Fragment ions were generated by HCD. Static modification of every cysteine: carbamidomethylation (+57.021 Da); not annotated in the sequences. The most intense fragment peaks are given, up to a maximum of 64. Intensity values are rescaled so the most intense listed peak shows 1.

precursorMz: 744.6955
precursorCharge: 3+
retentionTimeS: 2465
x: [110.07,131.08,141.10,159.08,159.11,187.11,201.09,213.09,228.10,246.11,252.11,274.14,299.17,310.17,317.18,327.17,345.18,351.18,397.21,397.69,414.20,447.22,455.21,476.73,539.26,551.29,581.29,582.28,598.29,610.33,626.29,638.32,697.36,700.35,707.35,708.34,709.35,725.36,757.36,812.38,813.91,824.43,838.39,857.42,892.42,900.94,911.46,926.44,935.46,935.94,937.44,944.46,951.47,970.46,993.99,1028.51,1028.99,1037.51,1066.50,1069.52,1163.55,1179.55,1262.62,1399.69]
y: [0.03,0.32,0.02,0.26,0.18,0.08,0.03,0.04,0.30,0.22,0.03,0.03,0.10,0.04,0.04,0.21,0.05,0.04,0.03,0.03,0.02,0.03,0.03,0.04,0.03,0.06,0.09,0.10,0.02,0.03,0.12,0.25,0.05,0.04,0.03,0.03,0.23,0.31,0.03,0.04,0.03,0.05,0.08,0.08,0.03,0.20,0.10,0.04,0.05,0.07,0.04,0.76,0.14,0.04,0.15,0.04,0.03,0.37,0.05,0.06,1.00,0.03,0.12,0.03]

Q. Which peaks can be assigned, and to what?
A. y11 1163.55 | y18²⁺ 944.46 | y20²⁺ 1037.51 | a2 131.08 | b3-H2O 228.10 | b2 159.08 | y6 638.32 | y7 709.35 | b3 246.11 | b4-H2O 327.17 | y17²⁺ 900.94 | int(SV-CO) 159.11 | y19²⁺ 993.99 | y9 951.47 | y12 1262.62 | y11²⁺ 582.28 | y5 581.29 | y8 838.39 | y16²⁺ 857.42 | int(SV) 187.11 | y18-NH3²⁺ 935.94 | b11 1069.52 | y10 1066.50 | y18-H2O²⁺ 935.46 | b4 345.18 | a4 317.18 | int(NHV) 351.18 | b10 970.46 | y2 310.17 | y20-H2O²⁺ 1028.51 | int(PD) 213.09 | y13²⁺ 700.35 | b10-H2O²⁺ 476.73 | y3 397.21 | int(EA) 201.09 | y13 1399.69 | y14²⁺ 757.36 | y17-NH3²⁺ 892.42 | int(NH) 252.11 | int(SVS) 274.14 | y20-NH3²⁺ 1028.99 | y15²⁺ 813.91 | immonium H 110.07 | int(PDLE) 455.21 | b5-H2O 414.20

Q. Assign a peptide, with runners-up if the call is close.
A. SASVSSSLNHVPDLEAGPSSYK
P(correct): 99%

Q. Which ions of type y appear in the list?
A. y2, y3, y5, y6, y7, y8, y9, y10, y11, y12, y13, y14, y15, y16, y17, y18, y19 and y20.